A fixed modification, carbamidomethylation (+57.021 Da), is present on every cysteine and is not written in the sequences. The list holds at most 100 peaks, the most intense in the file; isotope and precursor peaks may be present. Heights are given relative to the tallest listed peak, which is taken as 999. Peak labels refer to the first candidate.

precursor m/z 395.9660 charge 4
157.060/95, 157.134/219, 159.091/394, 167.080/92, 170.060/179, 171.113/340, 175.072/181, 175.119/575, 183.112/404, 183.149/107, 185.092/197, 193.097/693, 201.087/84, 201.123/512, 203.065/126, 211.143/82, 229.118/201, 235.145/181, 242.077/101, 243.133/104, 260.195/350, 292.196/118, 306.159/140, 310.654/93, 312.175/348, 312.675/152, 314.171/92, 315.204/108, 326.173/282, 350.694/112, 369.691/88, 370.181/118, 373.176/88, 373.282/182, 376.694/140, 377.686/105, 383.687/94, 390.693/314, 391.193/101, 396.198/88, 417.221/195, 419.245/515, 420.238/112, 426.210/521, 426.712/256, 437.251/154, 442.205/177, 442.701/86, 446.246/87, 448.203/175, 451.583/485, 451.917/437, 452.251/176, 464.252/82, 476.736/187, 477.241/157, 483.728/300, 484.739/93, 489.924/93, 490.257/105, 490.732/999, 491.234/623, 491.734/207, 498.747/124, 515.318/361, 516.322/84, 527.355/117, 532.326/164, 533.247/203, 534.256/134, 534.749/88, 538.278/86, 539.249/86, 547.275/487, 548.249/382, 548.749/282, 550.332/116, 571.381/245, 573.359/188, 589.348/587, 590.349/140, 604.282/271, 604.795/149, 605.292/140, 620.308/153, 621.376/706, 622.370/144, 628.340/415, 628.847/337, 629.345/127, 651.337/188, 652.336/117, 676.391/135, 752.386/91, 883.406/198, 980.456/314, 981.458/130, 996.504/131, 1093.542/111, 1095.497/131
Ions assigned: 260.20 = y2 +IK | 373.28 = y3 +L | 573.36 = y5 +AE | 420.24 = y7^2+ +HE | 628.34 = y10^2+ +YRP | 451.58 = y11^3+ +P | 489.92 = y12^3+ +D | 229.12 = b2 +LD | 326.17 = b3 +P | 604.80 = b10^2+ | 314.17 = b5-H2O^2+ | 201.12 = a2 | 451.92 = y11^3+ iso1 | 452.25 = y11^3+ iso2 | 490.26 = y12^3+ iso1 | 605.29 = b10^2+ iso1 | 628.85 = y10^2+ iso1 | 629.35 = y10^2+ iso2
Call: LDPYRPHEAELIK - firm, 99%
Molecular formula: C72H113N19O21; Monoisotopic mass: 1579.8358 Da; Precursor mass error: -0.6 ppm; Cleavages seen: 7 of 12; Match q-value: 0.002; Organism: Cupriavidus metallidurans; Precursor neutral mass: 1579.835 Da; Cleavage: one end was not made by the enzyme; Stretches of unproven order: Y4-P6, H7-E8, A9-E10, I12-K13

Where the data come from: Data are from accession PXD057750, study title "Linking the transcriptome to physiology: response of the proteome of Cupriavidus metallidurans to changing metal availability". Biological source: Cupriavidus metallidurans CH34. Sample conditions: medium: Tris-buffered mineral salt medium with sodium gluconate. Protein digestion was performed with trypsin. Which instrument and fragmentation? Orbitrap Exploris 480 and HCD.